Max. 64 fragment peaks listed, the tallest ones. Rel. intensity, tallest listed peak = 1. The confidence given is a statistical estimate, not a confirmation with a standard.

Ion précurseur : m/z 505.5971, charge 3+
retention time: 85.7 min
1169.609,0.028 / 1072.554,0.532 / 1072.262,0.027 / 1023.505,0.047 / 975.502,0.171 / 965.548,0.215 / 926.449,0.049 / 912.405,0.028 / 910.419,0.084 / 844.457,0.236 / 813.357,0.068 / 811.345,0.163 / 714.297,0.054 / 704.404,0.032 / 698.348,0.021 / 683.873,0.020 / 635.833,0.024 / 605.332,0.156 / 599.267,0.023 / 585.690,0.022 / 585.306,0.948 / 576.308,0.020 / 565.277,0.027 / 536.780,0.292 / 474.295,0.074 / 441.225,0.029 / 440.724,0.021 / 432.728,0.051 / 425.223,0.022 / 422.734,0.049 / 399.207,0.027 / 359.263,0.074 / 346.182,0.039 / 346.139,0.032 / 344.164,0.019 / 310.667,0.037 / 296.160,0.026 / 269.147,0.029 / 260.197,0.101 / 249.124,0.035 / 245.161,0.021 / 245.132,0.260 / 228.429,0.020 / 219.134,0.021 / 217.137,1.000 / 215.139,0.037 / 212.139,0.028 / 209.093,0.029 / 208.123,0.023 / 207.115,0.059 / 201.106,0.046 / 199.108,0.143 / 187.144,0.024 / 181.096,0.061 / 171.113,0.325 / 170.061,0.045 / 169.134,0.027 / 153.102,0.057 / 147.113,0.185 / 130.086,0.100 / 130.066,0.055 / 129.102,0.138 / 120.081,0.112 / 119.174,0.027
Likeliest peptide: MLTPPMGT[-18.0106]VMDVLK
Estimated confidence: 90%
Alternatives: nothing close
Modified residues: dehydration on T8 | Elemental formula: C67H115N15O18S3 | Theoretical neutral mass: 1513.7707 Da | Mass error: -0.8 ppm | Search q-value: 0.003 | Protein: Transforming growth factor-beta-induced protein ig-h3 (Tgfbi, D4A8G5) | Taxon: Rattus norvegicus | Measured neutral mass: 1513.769 Da | Order not fixed by the main ion series: M1-L2, G7-T8
Ions assigned:
1169.609,0.028 "y11" / 1072.554,0.532 "y10" / 1072.262,0.027 "?" / 1023.505,0.047 "?" / 975.502,0.171 "y9" / 965.548,0.215 "?" / 926.449,0.049 "?" / 912.405,0.028 "?" / 910.419,0.084 "?" / 844.457,0.236 "y8" / 813.357,0.068 "?" / 811.345,0.163 "?" / 714.297,0.054 "?" / 704.404,0.032 "y6" / 698.348,0.021 "?" / 683.873,0.020 "?" / 635.833,0.024 "y12^2" / 605.332,0.156 "y5" / 599.267,0.023 "int PMGT[-18.0106]VM" / 585.690,0.022 "?" / 585.306,0.948 "y11^2" / 576.308,0.020 "y11-H2O^2" / 565.277,0.027 "int PPMGT[-18.0106]V" / 536.780,0.292 "y10^2" / 474.295,0.074 "y4" / 441.225,0.029 "?" / 440.724,0.021 "?" / 432.728,0.051 "?" / 425.223,0.022 "b4-H2O" / 422.734,0.049 "y8^2" / 399.207,0.027 "?" / 359.263,0.074 "y3" / 346.182,0.039 "b3" / 346.139,0.032 "?" / 344.164,0.019 "?" / 310.667,0.037 "?" / 296.160,0.026 "int TPP" / 269.147,0.029 "?" / 260.197,0.101 "y2" / 249.124,0.035 "?" / 245.161,0.021 "?" / 245.132,0.260 "b2" / 228.429,0.020 "?" / 219.134,0.021 "?" / 217.137,1.000 "a2" / 215.139,0.037 "int LT" / 212.139,0.028 "?" / 209.093,0.029 "?" / 208.123,0.023 "?" / 207.115,0.059 "?" / 201.106,0.046 "?" / 199.108,0.143 "int TP" / 187.144,0.024 "int LT-CO" / 181.096,0.061 "int TP-H2O" / 171.113,0.325 "int TP-CO" / 170.061,0.045 "?" / 169.134,0.027 "?" / 153.102,0.057 "?" / 147.113,0.185 "y1" / 130.086,0.100 "y1-NH3" / 130.066,0.055 "?" / 129.102,0.138 "y1-H2O" / 120.081,0.112 "?" / 119.174,0.027 "?"

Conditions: Sample origin: Rattus norvegicus. Decellularized scaffolds trypsin-digested; peptides separated on EASY-nLC 1000 nano-UHPLC, NSI ionization, analysed label-free (4D) on Orbitrap Exploris 480. Recorded for this sample: material: decellularized polycaprolactone fiber reinforced biotube. The proteins were cleaved with trypsin. The method of fragmentation was HCD.